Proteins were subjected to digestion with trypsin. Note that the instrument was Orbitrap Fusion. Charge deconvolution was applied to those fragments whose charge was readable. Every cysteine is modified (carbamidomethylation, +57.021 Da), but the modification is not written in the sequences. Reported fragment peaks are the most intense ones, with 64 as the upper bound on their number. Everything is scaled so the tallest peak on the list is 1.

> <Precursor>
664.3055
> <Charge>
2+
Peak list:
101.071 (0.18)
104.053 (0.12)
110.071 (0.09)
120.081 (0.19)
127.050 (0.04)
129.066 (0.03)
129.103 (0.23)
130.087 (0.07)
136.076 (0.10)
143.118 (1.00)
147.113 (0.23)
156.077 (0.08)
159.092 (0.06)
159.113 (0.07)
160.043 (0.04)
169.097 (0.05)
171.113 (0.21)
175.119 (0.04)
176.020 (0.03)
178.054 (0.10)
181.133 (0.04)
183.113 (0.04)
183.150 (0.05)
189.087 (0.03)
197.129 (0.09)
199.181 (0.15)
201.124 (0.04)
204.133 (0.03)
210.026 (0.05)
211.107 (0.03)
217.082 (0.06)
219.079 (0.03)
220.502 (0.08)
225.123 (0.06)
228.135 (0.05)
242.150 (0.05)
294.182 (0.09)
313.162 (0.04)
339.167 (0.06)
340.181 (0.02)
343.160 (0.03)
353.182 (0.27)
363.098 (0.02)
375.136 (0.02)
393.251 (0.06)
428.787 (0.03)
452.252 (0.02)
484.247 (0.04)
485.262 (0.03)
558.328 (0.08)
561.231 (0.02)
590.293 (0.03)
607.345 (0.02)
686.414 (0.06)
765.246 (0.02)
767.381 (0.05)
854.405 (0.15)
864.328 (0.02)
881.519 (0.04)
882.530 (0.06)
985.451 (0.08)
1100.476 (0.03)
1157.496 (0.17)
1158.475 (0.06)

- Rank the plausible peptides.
  - GIGDMSCDVVFK (high, 99%)

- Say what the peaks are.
  104.053	immonium M
120.081	immonium F
129.103	y1-H2O
130.087	y1-NH3
143.118	a2
147.113	y1
171.113	b2
219.079	MS internal
228.135	b3
294.182	y2
343.160	b4
363.098	SCD internal
375.136	CDV internal
393.251	y3
561.231	b6
607.345	y5
767.381	y6
854.405	y7
985.451	y8
1100.476	y9
1157.496	y10

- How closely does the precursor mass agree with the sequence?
  A theoretical m/z of 664.3047 puts the error at +1.2 ppm.

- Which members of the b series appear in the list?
  b2, b3, b4 and b6.

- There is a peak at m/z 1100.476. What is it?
  The signal at m/z 1100.476 is annotated y9: the last 9 residues (DMSCDVVFK), charge 1+.

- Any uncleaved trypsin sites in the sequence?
  No, none.